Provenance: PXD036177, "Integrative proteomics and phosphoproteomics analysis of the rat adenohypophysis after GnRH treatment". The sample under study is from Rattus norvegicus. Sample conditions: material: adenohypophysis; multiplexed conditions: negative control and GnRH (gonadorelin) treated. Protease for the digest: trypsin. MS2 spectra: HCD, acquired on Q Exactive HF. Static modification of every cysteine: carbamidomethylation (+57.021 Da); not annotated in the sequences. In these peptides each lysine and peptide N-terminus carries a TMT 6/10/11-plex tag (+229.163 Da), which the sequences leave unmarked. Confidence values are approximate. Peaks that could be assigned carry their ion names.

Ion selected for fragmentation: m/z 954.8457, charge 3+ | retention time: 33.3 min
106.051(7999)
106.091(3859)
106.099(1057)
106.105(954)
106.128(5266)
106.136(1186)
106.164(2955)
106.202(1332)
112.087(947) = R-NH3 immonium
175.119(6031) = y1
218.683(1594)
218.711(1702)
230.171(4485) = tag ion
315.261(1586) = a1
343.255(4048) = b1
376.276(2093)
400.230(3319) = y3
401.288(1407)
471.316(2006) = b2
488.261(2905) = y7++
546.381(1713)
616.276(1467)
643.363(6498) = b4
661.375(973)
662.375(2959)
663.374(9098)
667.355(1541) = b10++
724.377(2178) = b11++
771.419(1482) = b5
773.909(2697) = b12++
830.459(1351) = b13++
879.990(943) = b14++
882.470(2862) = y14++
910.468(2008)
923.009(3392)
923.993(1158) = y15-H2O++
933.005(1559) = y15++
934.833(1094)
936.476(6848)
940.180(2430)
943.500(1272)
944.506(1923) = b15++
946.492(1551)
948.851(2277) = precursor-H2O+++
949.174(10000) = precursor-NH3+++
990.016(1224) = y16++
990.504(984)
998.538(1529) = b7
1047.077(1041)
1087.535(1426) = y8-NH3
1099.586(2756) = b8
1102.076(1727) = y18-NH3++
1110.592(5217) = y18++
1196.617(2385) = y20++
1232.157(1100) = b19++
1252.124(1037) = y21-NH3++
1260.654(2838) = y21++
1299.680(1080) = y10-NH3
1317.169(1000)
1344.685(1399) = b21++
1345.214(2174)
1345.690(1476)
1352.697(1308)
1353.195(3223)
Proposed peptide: LQGDQINTPHNVLVEYQQRPQR, 0.99
Molecular formula: C121[13C]4H201N38[15N]O38 | Monoisotopic mass: 2861.5099 Da | Precursor mass error: +1.9 ppm | Intensity explained: 52% | Bond coverage: 15 of 21 | Protein's organism: Rattus norvegicus | Order not shown by the fragments: G3-D4, P9-H10, Y16-R19, P20-Q21